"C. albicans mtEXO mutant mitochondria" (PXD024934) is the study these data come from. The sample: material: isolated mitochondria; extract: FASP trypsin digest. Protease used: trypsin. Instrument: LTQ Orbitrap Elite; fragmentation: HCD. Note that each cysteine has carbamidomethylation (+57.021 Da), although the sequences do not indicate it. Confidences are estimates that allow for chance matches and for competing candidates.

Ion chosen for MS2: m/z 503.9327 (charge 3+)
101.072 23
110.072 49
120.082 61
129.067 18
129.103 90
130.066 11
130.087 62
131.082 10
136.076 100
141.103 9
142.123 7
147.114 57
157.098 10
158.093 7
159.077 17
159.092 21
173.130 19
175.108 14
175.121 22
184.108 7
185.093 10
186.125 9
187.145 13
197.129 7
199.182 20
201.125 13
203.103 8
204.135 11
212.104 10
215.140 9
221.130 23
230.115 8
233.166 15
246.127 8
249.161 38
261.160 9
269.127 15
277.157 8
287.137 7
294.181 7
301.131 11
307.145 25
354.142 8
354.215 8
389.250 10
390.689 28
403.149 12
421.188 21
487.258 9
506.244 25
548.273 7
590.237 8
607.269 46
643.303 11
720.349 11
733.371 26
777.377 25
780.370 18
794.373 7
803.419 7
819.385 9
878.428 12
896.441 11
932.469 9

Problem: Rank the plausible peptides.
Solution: ITSIYLEKDQDGK (0.99)

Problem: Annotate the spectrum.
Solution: 101.072: Imm-Q; 129.103: y1-H2O; 130.087: y1-NH3; 136.076: Imm-Y; 147.114: y1; 186.125: y2-H2O; 187.145: a2; 197.129: b2-H2O; 204.135: y2; 215.140: b2; 548.273: y9^2+; 819.385: y7; 932.469: y8
Further peaks fit a co-eluting peptide: GATGIWNCK, charge 2, m/z 503.75; its peaks: 129.067: b2; 230.115: b3; 287.137: b4; 307.145: y2; 421.188: y3; 607.269: y4; 720.349: y5; 777.377: y6; 878.428: y7